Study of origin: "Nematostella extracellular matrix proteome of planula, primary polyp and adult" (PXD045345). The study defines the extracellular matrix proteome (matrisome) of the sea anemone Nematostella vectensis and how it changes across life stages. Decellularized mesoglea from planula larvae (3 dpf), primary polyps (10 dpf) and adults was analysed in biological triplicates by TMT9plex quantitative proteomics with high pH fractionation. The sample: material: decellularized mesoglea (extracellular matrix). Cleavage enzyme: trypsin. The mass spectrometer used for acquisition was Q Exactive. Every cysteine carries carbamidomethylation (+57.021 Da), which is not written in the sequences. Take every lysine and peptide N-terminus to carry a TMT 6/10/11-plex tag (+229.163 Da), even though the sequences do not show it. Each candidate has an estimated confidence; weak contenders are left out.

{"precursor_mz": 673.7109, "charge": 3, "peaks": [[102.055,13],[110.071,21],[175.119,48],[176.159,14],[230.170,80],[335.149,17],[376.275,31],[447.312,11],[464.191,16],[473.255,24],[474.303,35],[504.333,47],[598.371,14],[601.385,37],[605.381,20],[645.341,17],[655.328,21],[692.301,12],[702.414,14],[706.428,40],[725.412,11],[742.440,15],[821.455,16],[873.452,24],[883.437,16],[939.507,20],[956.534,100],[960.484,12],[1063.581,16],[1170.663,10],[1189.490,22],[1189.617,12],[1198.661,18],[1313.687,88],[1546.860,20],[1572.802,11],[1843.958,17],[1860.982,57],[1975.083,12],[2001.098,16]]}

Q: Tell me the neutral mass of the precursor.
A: Taking the proton mass 1.00728 off the m/z and then multiplying by 3 gives 2018.111 Da.

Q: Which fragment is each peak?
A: imm(E) = 102.055, intact tag = 230.170, y1 = 376.275, y2 = 447.312, b2 = 473.255, y3 = 504.333, y4 = 605.381, y5 = 706.428, b4-NH3 = 725.412, b4 = 742.440, y6 = 821.455, b6-NH3 = 939.507, b6 = 956.534, y8 = 1063.581, a8 = 1170.663, b8 = 1198.661, b9 = 1313.687, y12 = 1546.860, b12 = 1572.802

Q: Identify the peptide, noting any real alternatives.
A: NELRVDLEDTTGAK
Match confidence: 99%
Other contenders: none close